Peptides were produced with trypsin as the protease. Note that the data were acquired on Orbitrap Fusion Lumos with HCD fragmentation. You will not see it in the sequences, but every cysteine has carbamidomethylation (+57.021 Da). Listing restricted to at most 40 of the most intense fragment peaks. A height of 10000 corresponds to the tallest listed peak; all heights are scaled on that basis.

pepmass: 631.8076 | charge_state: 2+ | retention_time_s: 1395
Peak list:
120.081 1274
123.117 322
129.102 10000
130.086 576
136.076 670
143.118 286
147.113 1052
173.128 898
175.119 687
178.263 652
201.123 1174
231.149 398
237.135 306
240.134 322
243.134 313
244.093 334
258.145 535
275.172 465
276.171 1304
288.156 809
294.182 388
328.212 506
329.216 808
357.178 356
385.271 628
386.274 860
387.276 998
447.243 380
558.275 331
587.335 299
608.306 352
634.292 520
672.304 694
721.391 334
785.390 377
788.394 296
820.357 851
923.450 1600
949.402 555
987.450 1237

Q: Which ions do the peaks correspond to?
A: y1+ at 147.113 | y2+ at 294.182 | y6+ at 672.304 | y7+ at 785.390 | y9+ at 987.450 | y10++ at 558.275 | b2+ at 276.171 | y1-H2O+ at 129.102 | y1-NH3+ at 130.086 | y6-CH4SO+ at 608.306 | y7-CH4SO+ at 721.391 | y9-CH4SO+ at 923.450 | ISG-H2O internal at 240.134 | ISG internal at 258.145 | imm. F at 120.081

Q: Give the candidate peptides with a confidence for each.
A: FKSDISGSM(+15.99)FK
Reliability: 99%
Competing matches: nothing close

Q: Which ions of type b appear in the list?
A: b2.

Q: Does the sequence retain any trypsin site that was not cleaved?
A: The count is 1, after K2.

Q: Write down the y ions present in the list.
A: y1, y2, y6, y7, y9 and y10.

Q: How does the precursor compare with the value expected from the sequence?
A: Since the calculated m/z is 631.8079, the error works out to -0.5 ppm.